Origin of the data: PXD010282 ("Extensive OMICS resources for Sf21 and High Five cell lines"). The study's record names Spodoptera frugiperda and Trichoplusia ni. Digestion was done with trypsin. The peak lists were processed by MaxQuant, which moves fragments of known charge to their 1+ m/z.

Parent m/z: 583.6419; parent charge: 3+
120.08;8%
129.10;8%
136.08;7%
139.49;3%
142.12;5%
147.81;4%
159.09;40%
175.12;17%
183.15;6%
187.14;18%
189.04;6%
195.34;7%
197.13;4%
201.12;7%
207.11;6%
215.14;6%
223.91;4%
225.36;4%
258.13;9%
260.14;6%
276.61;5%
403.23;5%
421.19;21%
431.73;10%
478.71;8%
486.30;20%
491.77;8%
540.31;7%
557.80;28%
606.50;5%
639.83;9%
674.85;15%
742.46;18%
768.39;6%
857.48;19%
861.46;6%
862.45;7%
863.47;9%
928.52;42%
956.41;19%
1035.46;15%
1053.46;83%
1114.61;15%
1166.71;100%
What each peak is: 175.12 y1 +R, 486.30 y4 +PTI, 742.46 y7 +AGK, 857.48 y8 +D, 928.52 y9 +A, 1114.61 y10 +W, 557.80 y10++, 215.14 b2 +IT, 197.13 b2-H2O, 187.14 a2, 421.19 int(WAY), 136.08 Y immonium, 159.09 W immonium
Proposed peptide: ITWAYWADAGKPTIR (prob. 0.99)
Molecular formula: C83H121N21O21
Precursor mass error: -0.4 ppm
Backbone bonds with an ion: 7 of 14
Organism: Trichoplusia ni
Observed mass: 1747.904 Da
Order not shown by the fragments: I1-T2, W3-Y5, A9-K11, P12-I14